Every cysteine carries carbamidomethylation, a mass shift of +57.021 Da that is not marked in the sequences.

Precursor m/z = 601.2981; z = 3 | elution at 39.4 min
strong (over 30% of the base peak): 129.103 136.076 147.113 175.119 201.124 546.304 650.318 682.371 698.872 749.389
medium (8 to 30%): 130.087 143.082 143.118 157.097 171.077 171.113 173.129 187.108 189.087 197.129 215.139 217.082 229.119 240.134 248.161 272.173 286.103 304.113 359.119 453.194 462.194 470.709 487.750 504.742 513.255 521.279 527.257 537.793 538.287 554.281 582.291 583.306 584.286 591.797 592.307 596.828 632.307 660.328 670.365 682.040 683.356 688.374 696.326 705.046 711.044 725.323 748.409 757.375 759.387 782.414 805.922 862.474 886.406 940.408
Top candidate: DGKHATDTNLVECLTK 90%
Mods: only the fixed ones
Backbone bonds with an ion: 7 of 15
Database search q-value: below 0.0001
From protein: Ankyrin-2 (ANK2, Q01484)
Residues: 3624-3639
Order taken from the database: D1-D7, T8-N9, C13-L14
Labelled peaks:
129.103 → y1-H2O
749.389 → y6
650.318 → y5
147.113 → y1
248.161 → y2
130.087 → y1-NH3
940.408 → b9
521.279 → y4
470.709 → b9^2
862.474 → y7
527.257 → b10^2
462.194 → b9-NH3^2
725.323 → b7
632.307 → y5-H2O

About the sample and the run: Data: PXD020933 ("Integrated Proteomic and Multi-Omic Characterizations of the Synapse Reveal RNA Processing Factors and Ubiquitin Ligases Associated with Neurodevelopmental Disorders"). Organisms in this study: Homo sapiens and Mus musculus. Recorded for this sample: strain: hiPSC-derived induced neurons; material: induced neurons; time: 3 weeks; extract: postsynaptic density fraction. Peptides were generated by digestion with trypsin. Mass spectrometer Q Exactive, fragmentation HCD.